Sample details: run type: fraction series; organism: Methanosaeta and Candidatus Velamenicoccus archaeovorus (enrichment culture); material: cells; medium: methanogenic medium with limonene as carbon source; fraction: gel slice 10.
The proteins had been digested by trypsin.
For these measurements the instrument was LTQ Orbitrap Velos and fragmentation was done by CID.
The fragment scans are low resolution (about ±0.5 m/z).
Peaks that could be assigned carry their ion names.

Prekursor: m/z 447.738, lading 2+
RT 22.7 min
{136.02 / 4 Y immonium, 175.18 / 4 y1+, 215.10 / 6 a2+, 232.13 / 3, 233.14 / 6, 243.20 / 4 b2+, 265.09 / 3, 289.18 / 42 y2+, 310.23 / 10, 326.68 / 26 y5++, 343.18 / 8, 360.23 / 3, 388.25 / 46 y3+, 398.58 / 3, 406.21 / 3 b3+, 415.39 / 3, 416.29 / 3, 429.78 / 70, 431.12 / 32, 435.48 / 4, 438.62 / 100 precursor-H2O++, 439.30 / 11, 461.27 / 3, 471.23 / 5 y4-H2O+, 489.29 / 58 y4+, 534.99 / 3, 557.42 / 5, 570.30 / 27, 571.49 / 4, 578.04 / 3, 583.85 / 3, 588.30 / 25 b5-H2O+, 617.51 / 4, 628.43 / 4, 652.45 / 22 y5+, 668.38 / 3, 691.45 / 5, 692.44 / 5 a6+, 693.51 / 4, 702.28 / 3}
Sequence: EIYTVNR - highly likely
Intensity explained: 60%
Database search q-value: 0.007
Order taken from the database: E1-I2